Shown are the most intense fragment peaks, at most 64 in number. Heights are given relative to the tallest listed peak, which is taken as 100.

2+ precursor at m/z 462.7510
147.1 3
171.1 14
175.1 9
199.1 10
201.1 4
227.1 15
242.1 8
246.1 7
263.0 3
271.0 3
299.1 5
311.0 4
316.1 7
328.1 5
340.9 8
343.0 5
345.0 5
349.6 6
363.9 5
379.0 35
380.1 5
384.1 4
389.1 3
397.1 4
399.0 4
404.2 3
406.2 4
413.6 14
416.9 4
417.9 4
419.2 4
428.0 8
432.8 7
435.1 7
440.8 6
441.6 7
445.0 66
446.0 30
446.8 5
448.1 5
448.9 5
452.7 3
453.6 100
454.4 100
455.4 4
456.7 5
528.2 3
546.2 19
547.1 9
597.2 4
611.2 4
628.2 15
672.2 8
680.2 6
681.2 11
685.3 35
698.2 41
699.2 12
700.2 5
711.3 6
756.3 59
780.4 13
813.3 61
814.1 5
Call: LLTW[+31.9898]GFR [strong, 90%]
Modified residues: dioxidation on W4
Backbone bonds with an ion: 5 of 6
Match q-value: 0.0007
Neutral mass: 923.487 Da
Order taken from the database: G5-F6
Labelled peaks: 175.1 y1 | 199.1 a2 | 227.1 b2 | 299.1 y4^2 | 328.1 b3 | 379.0 y3 | 380.1 y3 isotope | 406.2 y6^2 | 453.6 p-H2O^2 | 528.2 b4-H2O | 546.2 b4 | 547.1 b4 isotope | 597.2 y4 | 680.2 y5-H2O | 681.2 y5-NH3 | 698.2 y5 | 699.2 y5 isotope

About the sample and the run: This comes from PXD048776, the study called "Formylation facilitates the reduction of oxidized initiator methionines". The specimen is from Escherichia coli. The sample: method: C18 nanoLC, Orbitrap Fusion Lumos, positive mode, DDA CID. Peptides were generated by digestion with trypsin. Fragmentation technique: CID. Expect fragment mass errors of up to 0.5 m/z.